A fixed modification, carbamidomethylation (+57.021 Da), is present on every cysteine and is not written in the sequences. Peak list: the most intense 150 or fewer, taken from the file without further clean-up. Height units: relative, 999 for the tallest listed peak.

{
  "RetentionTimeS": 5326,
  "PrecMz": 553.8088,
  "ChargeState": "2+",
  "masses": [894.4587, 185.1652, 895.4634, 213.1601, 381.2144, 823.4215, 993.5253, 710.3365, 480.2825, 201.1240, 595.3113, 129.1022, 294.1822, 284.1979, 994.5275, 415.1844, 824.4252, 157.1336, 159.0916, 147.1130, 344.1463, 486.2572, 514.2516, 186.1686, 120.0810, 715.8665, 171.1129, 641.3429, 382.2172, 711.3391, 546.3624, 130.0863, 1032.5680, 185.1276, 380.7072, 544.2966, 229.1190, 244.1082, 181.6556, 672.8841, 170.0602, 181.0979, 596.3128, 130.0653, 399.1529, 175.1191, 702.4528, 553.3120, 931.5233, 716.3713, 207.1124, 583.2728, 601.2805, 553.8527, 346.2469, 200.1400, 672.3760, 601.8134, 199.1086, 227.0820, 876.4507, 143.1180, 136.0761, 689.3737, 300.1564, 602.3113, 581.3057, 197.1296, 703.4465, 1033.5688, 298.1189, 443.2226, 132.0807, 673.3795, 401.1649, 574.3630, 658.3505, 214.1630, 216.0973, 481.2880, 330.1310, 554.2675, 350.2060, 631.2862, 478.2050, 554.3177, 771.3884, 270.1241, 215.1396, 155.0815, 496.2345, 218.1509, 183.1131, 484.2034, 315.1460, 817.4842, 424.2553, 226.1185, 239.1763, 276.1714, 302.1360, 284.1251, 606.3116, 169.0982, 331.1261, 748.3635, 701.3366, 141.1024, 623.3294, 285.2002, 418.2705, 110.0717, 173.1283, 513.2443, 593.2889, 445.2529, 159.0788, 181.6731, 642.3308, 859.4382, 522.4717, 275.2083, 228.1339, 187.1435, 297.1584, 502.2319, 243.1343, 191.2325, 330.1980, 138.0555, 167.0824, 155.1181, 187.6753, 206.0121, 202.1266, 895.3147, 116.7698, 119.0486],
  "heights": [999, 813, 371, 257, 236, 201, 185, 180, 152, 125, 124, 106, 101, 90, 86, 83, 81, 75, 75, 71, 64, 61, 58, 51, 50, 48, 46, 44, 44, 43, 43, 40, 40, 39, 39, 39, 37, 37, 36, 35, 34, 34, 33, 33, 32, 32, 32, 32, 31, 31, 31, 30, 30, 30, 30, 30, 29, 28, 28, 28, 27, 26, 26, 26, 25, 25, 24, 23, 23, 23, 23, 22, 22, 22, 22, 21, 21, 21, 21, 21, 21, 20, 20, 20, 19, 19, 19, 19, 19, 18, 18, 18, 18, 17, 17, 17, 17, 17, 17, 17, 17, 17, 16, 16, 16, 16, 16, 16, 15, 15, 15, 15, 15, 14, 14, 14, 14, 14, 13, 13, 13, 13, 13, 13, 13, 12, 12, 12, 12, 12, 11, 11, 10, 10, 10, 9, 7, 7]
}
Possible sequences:
#1 IVALDDVSFK: 0.99
Precursor error: +1.0 ppm
Share of listed intensity explained: 69%
Backbone bonds with an ion: 9 of 9
Protein match: Doxorubicin resistance ATP-binding protein DrrA (drrA, P9WQL9)
Location: 22-31
Ion assignments: 147.1130 (y1), 294.1822 (y2), 381.2144 (y3), 480.2825 (y4), 595.3113 (y5), 710.3365 (y6), 823.4215 (y7), 894.4587 (y8), 993.5253 (y9), 213.1601 (b2), 284.1979 (b3), 129.1022 (y1-18), 130.0863 (y1-17), 276.1714 (y2-18), 876.4507 (y8-18), 185.1652 (a2), 143.1180 (int VA-28), 157.1336 (int AL-28), 171.1129 (int VA), 185.1276 (int AL), 201.1240 (int LD-28), 229.1190 (int LD), 284.1251 (int DVS-18), 300.1564 (int ALD), 302.1360 (int DVS), 330.1310 (int DDV), 344.1463 (int LDD), 415.1844 (int ALDD), 120.0810 (imm F), 186.1686 (a2 13C), 202.1266 (int LD-28 13C), 214.1630 (b2 13C), 285.2002 (b3 13C), 382.2172 (y3 13C), 481.2880 (y4 13C), 596.3128 (y5 13C), 711.3391 (y6 13C), 824.4252 (y7 13C), 895.4634 (y8 13C), 994.5275 (y9 13C)

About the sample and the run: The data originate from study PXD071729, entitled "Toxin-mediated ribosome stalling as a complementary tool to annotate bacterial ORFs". Biological source: Mycobacterium tuberculosis H37Rv. Digestion: trypsin. Instrument | Orbitrap Eclipse.